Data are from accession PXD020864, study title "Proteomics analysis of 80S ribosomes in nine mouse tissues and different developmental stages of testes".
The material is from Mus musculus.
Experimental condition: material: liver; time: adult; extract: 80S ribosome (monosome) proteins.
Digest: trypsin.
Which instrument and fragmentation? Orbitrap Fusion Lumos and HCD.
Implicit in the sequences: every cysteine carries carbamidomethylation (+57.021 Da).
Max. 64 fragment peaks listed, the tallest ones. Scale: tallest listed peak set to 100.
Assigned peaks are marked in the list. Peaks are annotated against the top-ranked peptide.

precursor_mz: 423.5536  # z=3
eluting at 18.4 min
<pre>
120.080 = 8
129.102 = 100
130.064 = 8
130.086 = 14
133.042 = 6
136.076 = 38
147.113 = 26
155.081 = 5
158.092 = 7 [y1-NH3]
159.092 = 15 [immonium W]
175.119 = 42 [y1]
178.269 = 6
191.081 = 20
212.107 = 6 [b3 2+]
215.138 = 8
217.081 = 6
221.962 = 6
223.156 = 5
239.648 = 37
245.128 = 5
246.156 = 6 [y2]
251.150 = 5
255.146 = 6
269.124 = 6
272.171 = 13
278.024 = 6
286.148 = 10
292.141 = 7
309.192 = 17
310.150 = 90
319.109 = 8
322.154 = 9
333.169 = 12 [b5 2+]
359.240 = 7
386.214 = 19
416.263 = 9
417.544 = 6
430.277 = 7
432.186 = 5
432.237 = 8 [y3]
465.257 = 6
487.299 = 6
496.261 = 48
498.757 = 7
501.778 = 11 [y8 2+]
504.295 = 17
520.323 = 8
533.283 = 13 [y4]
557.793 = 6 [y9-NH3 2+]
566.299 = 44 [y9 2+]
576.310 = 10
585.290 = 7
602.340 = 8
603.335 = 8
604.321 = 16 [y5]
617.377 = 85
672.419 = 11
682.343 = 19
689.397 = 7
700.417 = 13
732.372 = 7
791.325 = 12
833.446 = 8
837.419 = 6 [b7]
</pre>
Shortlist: {"HERIEATWAR": 0.99}
Mods: none | Formula: C55H85N19O16 | Intensity explained: 19% | Backbone bonds with an ion: 8 of 9 | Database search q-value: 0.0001 | Organism: Mus musculus